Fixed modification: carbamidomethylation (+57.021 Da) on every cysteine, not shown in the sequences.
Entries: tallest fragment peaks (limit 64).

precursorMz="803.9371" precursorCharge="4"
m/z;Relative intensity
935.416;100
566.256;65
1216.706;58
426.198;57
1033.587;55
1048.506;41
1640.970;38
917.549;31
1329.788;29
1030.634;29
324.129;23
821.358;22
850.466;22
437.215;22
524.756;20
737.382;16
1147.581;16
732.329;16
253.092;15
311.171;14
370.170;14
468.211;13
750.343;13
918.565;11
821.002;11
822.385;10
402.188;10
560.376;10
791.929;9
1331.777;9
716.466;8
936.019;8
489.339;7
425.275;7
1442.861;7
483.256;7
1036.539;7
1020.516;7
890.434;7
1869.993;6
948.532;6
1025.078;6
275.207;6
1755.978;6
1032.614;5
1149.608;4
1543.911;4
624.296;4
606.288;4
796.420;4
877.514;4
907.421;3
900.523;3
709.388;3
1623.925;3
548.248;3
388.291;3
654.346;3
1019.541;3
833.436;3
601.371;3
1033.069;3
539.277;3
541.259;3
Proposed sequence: DHAIEPSANLVPVNDPTLLWINSGVATLKK
Chance of being right: 99%
Close rivals: -
Modified residues: none | Calculated mass: 3211.7241 Da | Precursor mass error: -1.5 ppm | Intensity explained: 80% | Cleavages seen: 21 of 29 | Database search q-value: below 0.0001 | Protein: Alanine--tRNA ligase (alaS, Q8CWY0) | Residues: 21-50 | Species: Streptococcus mutans | Observed mass: 3211.719 Da | Stretches of unproven order: D1-H2, P6-S7, A8-N9, P12-N14, N22-S23, G24-V25
Peak identities:
  935.416 b9
  566.256 b5
  1216.706 y11
  426.198 internal PVND
  1033.587 y19++
  1048.506 b10
  1640.970 y15
  917.549 y9
  1329.788 y12
  1030.634 y10
  324.129 b3
  437.215 b4
  524.756 b10++
  1147.581 b11
  732.329 b7-H2O
  253.092 b2
  311.171 internal PVN
  370.170 internal PSAN
  468.211 b9++
  750.343 b7
  402.188 b8-H2O++
  560.376 y5
  716.466 y7
  489.339 y4
  425.275 internal PTLL
  1442.861 y13
  483.256 internal PSANL
  1020.516 a10
  1025.078 y19-NH3++
  275.207 y2
  1755.978 y16
  1543.911 y14
  624.296 internal PVNDPT
  907.421 a9
  900.523 y9-NH3
  1623.925 y15-NH3
  548.248 b5-H2O
  388.291 y3

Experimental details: Derived from Streptococcus mutans serotype C. Recorded for this sample: material: cytoplasmic membrane; medium: Terleckyj defined medium; genotype: srtA deletion. Digestion was done with trypsin. The measurements were made on Q Exactive HF.